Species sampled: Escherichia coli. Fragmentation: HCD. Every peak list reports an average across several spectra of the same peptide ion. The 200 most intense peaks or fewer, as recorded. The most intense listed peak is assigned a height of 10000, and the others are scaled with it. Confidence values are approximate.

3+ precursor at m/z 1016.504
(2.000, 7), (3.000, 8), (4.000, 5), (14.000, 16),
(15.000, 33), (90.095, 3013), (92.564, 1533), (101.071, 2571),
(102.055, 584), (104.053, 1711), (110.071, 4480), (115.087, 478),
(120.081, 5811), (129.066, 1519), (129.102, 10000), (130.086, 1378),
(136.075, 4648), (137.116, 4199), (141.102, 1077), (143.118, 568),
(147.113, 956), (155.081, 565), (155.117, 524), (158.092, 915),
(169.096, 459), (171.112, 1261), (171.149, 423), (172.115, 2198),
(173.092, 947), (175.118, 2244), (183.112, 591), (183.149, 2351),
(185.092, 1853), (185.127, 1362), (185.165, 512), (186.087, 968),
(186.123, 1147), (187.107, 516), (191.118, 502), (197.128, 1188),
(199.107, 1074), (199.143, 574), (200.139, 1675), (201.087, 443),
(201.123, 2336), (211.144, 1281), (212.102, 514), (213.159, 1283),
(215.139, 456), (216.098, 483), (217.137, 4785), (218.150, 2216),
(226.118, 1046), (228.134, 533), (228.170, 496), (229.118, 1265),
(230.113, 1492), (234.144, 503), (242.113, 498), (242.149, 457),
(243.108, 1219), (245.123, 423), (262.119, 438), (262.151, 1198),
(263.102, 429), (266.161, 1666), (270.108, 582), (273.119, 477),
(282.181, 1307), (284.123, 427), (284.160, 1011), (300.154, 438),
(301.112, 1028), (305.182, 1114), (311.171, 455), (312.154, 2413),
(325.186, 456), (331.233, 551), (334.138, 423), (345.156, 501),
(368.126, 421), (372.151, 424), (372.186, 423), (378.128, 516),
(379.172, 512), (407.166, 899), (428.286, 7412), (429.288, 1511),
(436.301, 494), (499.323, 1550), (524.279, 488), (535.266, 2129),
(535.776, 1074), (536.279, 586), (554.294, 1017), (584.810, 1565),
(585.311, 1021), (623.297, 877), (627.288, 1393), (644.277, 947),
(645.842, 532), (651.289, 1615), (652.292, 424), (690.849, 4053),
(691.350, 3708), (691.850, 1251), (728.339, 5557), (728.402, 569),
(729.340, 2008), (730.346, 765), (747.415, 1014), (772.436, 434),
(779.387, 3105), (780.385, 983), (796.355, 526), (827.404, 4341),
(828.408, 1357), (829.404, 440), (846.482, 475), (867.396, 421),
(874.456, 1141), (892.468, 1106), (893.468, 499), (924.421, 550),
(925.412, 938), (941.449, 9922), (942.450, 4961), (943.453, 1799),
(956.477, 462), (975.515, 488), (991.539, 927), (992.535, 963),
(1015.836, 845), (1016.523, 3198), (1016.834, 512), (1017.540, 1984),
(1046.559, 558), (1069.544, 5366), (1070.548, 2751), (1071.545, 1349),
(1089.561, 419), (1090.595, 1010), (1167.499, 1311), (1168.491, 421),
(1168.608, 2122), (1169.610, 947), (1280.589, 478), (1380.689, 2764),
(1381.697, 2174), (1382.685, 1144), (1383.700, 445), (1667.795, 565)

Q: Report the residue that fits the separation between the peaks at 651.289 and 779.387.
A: Peak-to-peak difference 128.098; matches lysine (K), residue mass 128.095.

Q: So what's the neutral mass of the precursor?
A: Applying (m/z − 1.00728) × 3 yields 3046.490 Da.

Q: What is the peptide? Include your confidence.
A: MIGPDHKIVVEAFDDPDVKNVTCYVSR [0.99]

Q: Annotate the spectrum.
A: 102.055 = imm. E | 104.053 = imm. M | 110.071 = imm. H | 120.081 = imm. F | 136.075 = imm. Y | 143.118 = internal IG-CO | 155.081 = internal GP | 158.092 = y1-NH3 | 169.096 = internal VS-H2O | 171.112 = internal IG | 171.149 = internal VV-CO | 173.092 = internal EA-CO | 175.118 = y1 | 183.112 = internal VT-H2O | 185.165 = internal IV-CO | 187.107 = internal VS | 199.143 = internal VV | 201.087 = internal EA | 201.123 = internal VT | 213.159 = internal IV | 217.137 = a2 | 228.170 = internal VK | 229.118 = internal VE | 262.151 = y2 | 263.102 = internal FD | 266.161 = internal HK | 270.108 = internal GPD | 300.154 = internal VEA | 312.154 = internal PDV | 334.138 = internal AFD | 368.126 = internal TCY | 378.128 = internal FDD | 407.166 = internal GPDH | 524.279 = y4 | 554.294 = internal PDVKN | 584.810 = y10++ | 585.311 = y10++ isotope | 623.297 = a6 | 627.288 = y5 | 645.842 = b12++ | 651.289 = b6 | 652.292 = b6 isotope | 690.849 = y12++ | 691.350 = y12++ isotope | 691.850 = y12++ 2nd isotope | 728.339 = y6 | 729.340 = y6 isotope | 730.346 = y6 2nd isotope | 779.387 = b7 | 780.385 = b7 isotope | 827.404 = y7 | 828.408 = y7 isotope | 829.404 = y7 2nd isotope | 874.456 = b8-H2O | 892.468 = b8 | 893.468 = b8 isotope | 924.421 = y8-NH3 | 941.449 = y8 | 942.450 = y8 isotope | 943.453 = y8 2nd isotope | 991.539 = b9 | 992.535 = b9 isotope | 1069.544 = y9 | 1070.548 = y9 isotope | 1071.545 = y9 2nd isotope | 1090.595 = b10 | 1168.608 = y10 | 1169.610 = y10 isotope | 1380.689 = y12 | 1381.697 = y12 isotope | 1382.685 = y12 2nd isotope | 1383.700 = y12 3rd isotope | 1667.795 = b15

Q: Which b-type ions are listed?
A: b6, b7, b8, b9, b10, b12 and b15.

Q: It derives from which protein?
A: Protein CreA (creA, P0AE91), residues 33 to 59.